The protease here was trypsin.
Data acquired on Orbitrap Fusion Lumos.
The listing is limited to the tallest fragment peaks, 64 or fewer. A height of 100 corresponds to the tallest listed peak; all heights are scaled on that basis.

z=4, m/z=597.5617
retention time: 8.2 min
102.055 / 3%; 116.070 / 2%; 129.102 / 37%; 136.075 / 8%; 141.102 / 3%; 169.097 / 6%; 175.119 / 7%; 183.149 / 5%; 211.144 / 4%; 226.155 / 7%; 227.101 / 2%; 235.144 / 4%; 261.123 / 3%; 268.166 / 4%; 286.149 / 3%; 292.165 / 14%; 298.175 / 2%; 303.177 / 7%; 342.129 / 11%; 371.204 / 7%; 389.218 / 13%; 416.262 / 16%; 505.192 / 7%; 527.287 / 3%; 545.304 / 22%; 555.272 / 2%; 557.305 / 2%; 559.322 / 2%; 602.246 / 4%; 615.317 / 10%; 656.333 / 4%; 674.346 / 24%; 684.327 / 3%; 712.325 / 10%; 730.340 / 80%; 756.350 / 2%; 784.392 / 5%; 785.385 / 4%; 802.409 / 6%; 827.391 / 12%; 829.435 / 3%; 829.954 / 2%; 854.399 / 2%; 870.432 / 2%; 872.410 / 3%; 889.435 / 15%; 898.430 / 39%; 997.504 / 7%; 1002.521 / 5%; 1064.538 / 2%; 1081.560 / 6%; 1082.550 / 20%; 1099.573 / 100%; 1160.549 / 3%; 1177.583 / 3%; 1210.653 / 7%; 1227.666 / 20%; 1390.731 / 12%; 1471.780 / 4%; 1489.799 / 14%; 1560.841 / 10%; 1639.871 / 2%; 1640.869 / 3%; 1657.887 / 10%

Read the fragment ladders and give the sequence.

The precursor at m/z 597.5617 with charge 4+ has a neutral mass of 2386.218 Da.

The y ladder begins at 19.018 (water plus a proton) and is read from the C-terminus:
y1 175.119: +156.101 = R
y2 303.177: +128.058 = Q
y3 416.262: +113.085 = L/I
y4 545.304: +129.042 = E
y5 674.346: +129.042 = E
y6 802.409: +128.063 = Q
y7 889.435: +87.026 = S
y8 1002.521: +113.086 = L/I
y9 1099.573: +97.052 = P
y10 1227.666: +128.093 = K
y11 1390.731: +163.065 = Y
y12 1489.799: +99.068 = V
y13 1560.841: +71.042 = A
y14 1657.887: +97.046 = P
MH+ minus the last y ion: 729.34 = a gap, left open

b fragments, read from the N-terminus, starting with one proton (1.007):
b2 226.155: +225.148 = a gap consistent with K + P
b3 389.218: +163.063 = Y
b5 615.317: +226.099 = a gap consistent with E + P
b6 730.340: +115.023 = D
b7 827.391: +97.051 = P
b8 898.430: +71.039 = A
b9 997.504: +99.074 = V

Partial sequence: [225.148]Y[226.099]DPAVYKPLSQEELQR. I and L are not distinguished.

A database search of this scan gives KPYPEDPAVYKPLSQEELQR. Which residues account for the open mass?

225.148 = KP (calculated 225.148)
226.099 = PE (calculated 226.095)
Whole peptide: calculated 2386.217 Da, measured 2386.218.

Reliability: 0.99
Ions assigned: {"y(9)": 1099.57, "b(6)": 730.34, "b(8)": 898.43, "y(5)": 674.35, "y(4)": 545.30, "y(9)-NH3": 1082.55, "y(10)": 1227.67, "y(3)": 416.26, "y(7)": 889.44, "y(12)": 1489.80, "YK internal": 292.17, "b(3)": 389.22, "b(7)": 827.39, "y(11)": 1390.73, "PED internal": 342.13, "b(5)": 615.32, "y(14)": 1657.89, "b(6)-H2O": 712.33, "y(13)": 1560.84, "imm Y": 136.08, "b(3)-H2O": 371.20, "b(2)": 226.16, "YPED internal": 505.19, "b(9)": 997.50, "y(2)": 303.18, "y(1)": 175.12, "PA internal": 169.10, "y(6)": 802.41, "PL-CO internal": 183.15, "y(6)-H2O": 784.39, "y(8)": 1002.52, "y(6)-NH3": 785.39, "y(12)-H2O": 1471.78, "PYPED internal": 602.25, "y(5)-H2O": 656.33, "PAV internal": 268.17, "PL internal": 211.14, "PA-CO internal": 141.10, "y(2)-NH3": 286.15, "y(7)-NH3": 872.41, "imm E": 102.06, "PY internal": 261.12, "y(14)-NH3": 1640.87, "PLS internal": 298.18, "y(14)-H2O": 1639.87, "PE internal": 227.10, "a(8)": 870.43, "PAVYK internal": 559.32}